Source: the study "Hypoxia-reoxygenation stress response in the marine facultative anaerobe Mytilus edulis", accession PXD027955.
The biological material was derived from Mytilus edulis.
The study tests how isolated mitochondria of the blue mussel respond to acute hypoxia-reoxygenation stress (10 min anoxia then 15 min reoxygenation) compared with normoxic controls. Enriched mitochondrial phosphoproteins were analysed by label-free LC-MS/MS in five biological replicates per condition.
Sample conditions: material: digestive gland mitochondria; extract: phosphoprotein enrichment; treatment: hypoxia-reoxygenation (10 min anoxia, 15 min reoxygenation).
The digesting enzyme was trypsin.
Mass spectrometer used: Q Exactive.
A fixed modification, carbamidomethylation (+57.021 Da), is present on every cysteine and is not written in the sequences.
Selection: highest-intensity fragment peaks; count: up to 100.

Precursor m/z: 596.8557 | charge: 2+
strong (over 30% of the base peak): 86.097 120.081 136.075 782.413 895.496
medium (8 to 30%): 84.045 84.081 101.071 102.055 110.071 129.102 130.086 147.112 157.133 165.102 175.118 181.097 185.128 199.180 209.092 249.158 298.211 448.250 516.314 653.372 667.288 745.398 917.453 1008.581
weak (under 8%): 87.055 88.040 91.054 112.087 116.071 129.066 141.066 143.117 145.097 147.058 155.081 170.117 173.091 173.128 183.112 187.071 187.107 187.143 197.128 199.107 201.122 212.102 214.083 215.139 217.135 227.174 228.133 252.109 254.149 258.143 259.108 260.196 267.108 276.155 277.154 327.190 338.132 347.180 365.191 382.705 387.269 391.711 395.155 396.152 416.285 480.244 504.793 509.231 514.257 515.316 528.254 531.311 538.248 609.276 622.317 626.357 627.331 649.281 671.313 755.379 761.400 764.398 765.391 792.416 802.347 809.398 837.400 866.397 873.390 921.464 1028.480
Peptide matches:
1) ALIIEHELVR | very high, 99%
PTMs: none
Precursor mass error: -0.6 ppm
Share of listed intensity explained: 43%
Protein match: TROVE2 (MEDL_36844, A0A8S3SZ51)
Precursor neutral mass: 1191.697 Da
Annotation: {"175.118": "y1", "387.269": "y3", "516.314": "y4", "653.372": "y5", "327.190": "y5++", "782.413": "y6", "391.711": "y6++", "895.496": "y7", "448.250": "y7++", "1008.581": "y8", "504.793": "y8++", "185.128": "b2", "298.211": "b3", "764.398": "y6-H2O", "765.391": "y6-NH3", "382.705": "y6-H2O++", "157.133": "a2", "396.152": "EHE internal", "509.231": "IEHE internal", "84.045": "immonium E-H2O", "86.097": "immonium L/I", "102.055": "immonium E", "110.071": "immonium H", "112.087": "immonium R-NH3"}